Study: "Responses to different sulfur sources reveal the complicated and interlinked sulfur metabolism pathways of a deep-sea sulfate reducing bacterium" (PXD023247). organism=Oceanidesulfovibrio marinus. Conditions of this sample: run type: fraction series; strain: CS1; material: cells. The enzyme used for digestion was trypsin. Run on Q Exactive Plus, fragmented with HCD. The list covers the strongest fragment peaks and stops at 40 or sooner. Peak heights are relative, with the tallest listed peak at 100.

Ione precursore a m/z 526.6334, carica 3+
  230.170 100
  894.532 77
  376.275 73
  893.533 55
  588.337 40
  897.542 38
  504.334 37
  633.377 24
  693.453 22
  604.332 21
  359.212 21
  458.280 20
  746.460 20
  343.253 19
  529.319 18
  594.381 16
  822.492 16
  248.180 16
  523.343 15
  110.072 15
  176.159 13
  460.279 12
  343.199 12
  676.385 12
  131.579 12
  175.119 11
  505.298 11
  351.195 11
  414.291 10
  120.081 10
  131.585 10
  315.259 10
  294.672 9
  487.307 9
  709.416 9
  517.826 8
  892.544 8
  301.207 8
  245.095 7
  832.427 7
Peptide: (+229.16)-VMQPM(+15.99)LEQK(+229.16)
Est. probability: 99%
PTMs: a TMT 6/10/11-plex tag on the N-terminus, oxidation on M5 and a TMT 6/10/11-plex tag on K9 | Error: +3.9 ppm | Bonds covered: 6 of 8 | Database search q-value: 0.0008 | Protein: Pyruvate:ferredoxin oxidoreductase (nifJ, A0ABX6NC80) | Precursor neutral mass: 1576.878 Da
Ions assigned:
ion	m/z
y1	376.275
y2	504.334
y3	633.377
y4	746.460
b2	460.279
b3	588.337
b5	832.427
y2-NH3	487.307
precursor-CH4SO+++	505.298
tag ion	230.170